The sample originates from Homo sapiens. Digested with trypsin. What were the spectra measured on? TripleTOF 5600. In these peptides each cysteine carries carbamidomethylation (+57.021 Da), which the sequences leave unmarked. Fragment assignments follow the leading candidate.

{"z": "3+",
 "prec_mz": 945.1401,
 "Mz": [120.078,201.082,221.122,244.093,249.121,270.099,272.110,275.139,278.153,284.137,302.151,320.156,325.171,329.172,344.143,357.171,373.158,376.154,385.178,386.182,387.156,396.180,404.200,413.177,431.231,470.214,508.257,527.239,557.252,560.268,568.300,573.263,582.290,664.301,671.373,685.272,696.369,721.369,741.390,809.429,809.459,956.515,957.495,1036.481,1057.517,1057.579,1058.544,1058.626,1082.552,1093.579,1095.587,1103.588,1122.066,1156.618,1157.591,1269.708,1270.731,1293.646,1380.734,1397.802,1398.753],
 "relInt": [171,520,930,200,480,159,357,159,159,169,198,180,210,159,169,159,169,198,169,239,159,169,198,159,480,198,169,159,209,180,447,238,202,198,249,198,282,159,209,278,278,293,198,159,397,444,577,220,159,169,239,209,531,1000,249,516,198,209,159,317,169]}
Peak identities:
ion	m/z
y3 +QQR	431.231
y4 +H	568.300
y6 +LQ	809.429
y7 +F	956.515
y9 +VT	1156.618
y10 +L	1269.708
y19 2+	1093.579
y20 2+ +G	1122.066
y21 2+ +A	1157.591
b2 +TF	249.121
b3 +A	320.156
y11-NH3	1380.734
b3-H2O	302.151
b6-H2O	573.263
Proposed sequence: TFAEAAGSGETLSVDQLVTFLQHQQR, probable
Mods: none | Elemental formula: C123H193N35O42 | Monoisotopic mass: 2832.4042 Da | Intensity explained: 32% | Cleavages seen: 11 of 25 | Species: Homo sapiens | Precursor neutral mass: 2832.398 Da